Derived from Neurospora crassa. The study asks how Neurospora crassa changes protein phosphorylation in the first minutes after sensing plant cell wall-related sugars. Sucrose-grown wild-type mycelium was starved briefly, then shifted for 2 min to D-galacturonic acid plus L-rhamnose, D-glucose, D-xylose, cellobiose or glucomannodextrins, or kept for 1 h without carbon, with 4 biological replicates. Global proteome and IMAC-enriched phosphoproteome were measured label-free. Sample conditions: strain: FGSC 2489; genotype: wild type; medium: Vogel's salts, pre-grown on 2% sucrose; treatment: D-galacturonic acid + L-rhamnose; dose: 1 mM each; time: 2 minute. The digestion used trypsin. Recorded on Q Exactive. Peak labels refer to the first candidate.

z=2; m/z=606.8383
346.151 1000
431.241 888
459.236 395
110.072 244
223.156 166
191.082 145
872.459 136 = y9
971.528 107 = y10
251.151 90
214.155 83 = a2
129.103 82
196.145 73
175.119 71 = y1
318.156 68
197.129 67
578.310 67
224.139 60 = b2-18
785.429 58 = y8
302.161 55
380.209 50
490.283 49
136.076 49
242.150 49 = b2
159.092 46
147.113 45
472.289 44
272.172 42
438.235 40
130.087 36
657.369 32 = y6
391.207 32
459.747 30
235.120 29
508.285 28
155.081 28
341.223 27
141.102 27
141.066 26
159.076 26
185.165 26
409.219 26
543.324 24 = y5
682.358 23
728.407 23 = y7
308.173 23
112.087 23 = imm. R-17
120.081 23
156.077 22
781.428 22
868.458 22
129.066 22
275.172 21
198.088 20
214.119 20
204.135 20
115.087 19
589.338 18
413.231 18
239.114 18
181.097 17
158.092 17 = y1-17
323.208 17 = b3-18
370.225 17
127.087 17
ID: QLVSGANGPTLR
Reliability: strong
Modified residues: none | Elemental formula: C51H89N17O17 | Monoisotopic mass: 1211.6622 Da | Intensity explained: 14% | Bond coverage: 7 of 11 | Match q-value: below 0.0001 | Protein match: Nucleoporin Nup159/Nup146 N-terminal domain-containing protein (NCU08604, Q7SDF8) | Residues: 192-203 | Species: Neurospora crassa | Observed mass: 1211.662 Da | Order taken from the database: Q1-L2, G8-L11